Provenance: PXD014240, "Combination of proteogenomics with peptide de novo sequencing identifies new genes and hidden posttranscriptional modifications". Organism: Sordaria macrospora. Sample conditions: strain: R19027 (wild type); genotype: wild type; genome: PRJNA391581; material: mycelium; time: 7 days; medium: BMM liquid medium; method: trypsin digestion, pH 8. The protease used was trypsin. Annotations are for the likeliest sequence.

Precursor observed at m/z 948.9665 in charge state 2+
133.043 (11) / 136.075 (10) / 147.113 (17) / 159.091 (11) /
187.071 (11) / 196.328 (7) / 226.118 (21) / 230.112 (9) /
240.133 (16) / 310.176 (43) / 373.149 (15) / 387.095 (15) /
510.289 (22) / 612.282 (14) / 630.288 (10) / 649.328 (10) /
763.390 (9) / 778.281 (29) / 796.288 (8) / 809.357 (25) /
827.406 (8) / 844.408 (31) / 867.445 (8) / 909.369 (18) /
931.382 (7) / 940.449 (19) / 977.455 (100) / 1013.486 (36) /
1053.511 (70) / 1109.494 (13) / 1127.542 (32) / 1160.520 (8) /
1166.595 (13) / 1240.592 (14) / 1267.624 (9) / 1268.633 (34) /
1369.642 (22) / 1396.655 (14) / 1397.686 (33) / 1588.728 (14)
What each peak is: 147.113 -> y1 +K; 310.176 -> y2 +Y; 510.289 -> y4 +TV; 867.445 -> y7 +EID; 1053.511 -> y9 +GE; 1166.595 -> y10 +I; 1267.624 -> y11 +T; 827.406 -> y14++ +EKE; 373.149 -> b3 +WGE; 630.288 -> b5 +KE; 844.408 -> b7 +TI; 612.282 -> b5-H2O; 1369.642 -> b12-H2O; 940.449 -> precursor-NH3++; 136.075 -> immonium Y; 159.091 -> immonium W
Best match: WGEKETIGEEIDTVYK
Confidence: 99%
Competing matches: none in contention
PTMs: none | Formula: C85H129N19O30 | Calculated monoisotopic mass: 1895.9153 Da | Precursor mass error: +1.7 ppm | Matched intensity: 39% | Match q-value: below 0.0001 | From protein: AMP-dependent synthetase/ligase domain-containing protein (SMACR_01764, A0A8S9A0U6) | Protein positions: 53-68 | Protein's organism: Sordaria macrospora | Precursor neutral mass: 1895.918 Da | Order taken from the database: W1-G2, K4-E5, G8-E9, E10-D12, T13-V14